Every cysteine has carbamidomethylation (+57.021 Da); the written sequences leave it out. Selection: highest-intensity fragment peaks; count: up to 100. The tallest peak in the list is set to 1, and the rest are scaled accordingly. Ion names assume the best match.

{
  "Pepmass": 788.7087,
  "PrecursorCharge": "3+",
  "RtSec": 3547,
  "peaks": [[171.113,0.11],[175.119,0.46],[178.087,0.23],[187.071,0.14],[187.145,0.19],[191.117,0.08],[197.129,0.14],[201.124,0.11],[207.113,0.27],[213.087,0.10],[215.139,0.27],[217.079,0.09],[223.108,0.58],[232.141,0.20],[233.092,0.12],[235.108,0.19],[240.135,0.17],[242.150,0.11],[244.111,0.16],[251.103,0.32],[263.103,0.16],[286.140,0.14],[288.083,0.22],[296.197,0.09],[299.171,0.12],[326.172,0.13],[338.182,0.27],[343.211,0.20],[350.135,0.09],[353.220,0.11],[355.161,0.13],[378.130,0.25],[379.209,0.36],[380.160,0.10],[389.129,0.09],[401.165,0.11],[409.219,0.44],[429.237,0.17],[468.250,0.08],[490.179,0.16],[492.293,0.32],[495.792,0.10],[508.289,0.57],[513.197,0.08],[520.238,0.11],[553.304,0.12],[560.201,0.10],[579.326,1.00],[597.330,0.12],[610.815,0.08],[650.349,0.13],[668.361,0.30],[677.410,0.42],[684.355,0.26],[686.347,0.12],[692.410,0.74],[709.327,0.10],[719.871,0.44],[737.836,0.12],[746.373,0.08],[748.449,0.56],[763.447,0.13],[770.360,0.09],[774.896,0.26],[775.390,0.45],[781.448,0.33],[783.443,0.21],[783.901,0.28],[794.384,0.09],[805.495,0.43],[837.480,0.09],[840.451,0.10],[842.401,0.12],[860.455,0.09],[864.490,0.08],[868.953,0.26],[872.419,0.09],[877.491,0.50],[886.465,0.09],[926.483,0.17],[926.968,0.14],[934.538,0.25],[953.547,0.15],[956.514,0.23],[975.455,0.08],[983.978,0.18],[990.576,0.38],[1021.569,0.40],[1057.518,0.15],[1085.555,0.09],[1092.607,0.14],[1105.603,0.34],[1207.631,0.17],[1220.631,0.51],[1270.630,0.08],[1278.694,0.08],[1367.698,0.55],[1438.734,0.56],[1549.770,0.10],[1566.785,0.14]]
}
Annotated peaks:
ion	m/z
y1 +R	175.12
y2 +G	232.14
y3 +F	379.21
y4 +I	492.29
y6 +GK	677.41
y7 +A	748.45
y8 +E	877.49
y9 +L	990.58
y9^2+	495.79
y10 +D	1105.60
y10^2+	553.30
y11 +D	1220.63
y11^2+	610.82
y12 +F	1367.70
y12^2+	684.36
y13 +A	1438.73
y13^2+	719.87
y14 +Q	1566.79
y14^2+	783.90
y16^2+ +GL	868.95
y18^2+ +DD	983.98
y19^2+ +F	1057.52
b2 +YS	251.10
b4 +FD	513.20
y8-17	860.46
y14-17	1549.77
y14-18^2+	774.90
y14-17^2+	775.39
b2-18	233.09
b3-18	380.16
a2	223.11
internal GL	171.11
internal SF-28	207.11
internal SF	235.11
internal LQ	242.15
internal FD	263.10
internal DGL	286.14
internal DDG	288.08
internal GLQ	299.17
internal SFD	350.14
internal FDD	378.13
internal DDGL	401.17
Candidate sequences:
1) YSFDDGLQAFDDLEAGKIFGR - confident, 99%
PTMs: none
Molecular formula: C107H154N26O35
Monoisotopic mass: 2363.1070 Da
Share of listed intensity explained: 50%
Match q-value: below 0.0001
Protein match: Oxidoreductase putative phenylacetaldehyde reductase and alcohol dehydrogenase domains (FRAAL2487, Q0RMW0)
Residues: 331-351
Apparently also in the isolation window: LTVDPAALTSDADASELLAVAYR/3 at m/z 788.08, with b2 215.14, y2 338.18, y3 409.22, b4 429.24, y4 508.29, y5 579.33, b7 668.36, y6 692.41, b8 781.45, y7 805.50, y8 934.54, y9 1021.57, y10 1092.61, y11 1207.63

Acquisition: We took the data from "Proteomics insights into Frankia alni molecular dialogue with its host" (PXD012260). This sample is of Frankia alni ACN14a origin. Recorded for this sample: strain: ACN14a. Protease used: trypsin. The spectra were recorded on Q Exactive.